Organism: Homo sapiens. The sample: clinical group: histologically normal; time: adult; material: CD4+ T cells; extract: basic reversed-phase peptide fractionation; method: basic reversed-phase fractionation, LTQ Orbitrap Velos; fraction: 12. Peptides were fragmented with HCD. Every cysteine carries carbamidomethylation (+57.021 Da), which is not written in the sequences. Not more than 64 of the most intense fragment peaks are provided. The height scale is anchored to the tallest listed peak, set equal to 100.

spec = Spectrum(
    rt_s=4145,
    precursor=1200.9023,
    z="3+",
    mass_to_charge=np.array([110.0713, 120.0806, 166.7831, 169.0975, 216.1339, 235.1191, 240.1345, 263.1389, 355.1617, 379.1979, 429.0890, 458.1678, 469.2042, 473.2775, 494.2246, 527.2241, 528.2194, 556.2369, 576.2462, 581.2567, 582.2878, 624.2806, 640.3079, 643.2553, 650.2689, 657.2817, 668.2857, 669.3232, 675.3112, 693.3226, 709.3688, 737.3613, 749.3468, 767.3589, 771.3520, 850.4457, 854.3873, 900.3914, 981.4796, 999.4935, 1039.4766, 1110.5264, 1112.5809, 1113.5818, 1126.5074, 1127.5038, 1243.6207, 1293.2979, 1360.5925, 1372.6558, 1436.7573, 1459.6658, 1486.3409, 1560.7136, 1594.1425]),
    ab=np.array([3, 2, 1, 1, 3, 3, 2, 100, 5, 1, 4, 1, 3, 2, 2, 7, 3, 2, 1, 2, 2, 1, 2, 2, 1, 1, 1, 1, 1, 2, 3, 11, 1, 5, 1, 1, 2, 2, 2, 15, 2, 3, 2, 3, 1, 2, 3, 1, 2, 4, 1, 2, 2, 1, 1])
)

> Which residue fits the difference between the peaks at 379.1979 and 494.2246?
Gap: 115.0267 | Match: aspartate (D) | Residue mass: 115.0269

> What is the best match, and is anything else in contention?
- SKYDSSVSGQSSFVTSPAADNIEMLPHYEPIPF (99%)

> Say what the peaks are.
y2 263.1389, y8 999.4935, PHYEPI internal 737.3613, PHYE internal 527.2241, b7 767.3589, PAAD internal 355.1617, y11 1372.6558, PAADN internal 469.2042, PH internal 235.1191, Imm-H 110.0713, y10 1243.6207, b2 216.1339, b14 1459.6658, b13 1360.5925, b4 494.2246, PAADNI internal 582.2878, y8-H2O 981.4796, b8 854.3873, Imm-F 120.0806, b10 1039.4766, b5 581.2567, y9 1112.5809, b11 13C 1127.5038, PAA internal 240.1345, y4 473.2775, PA internal 169.0975, b7-H2O 749.3468, b15 1560.7136, b6 668.2857, PHYEP internal 624.2806, b3 379.1979, b11 1126.5074, b6-H2O 650.2689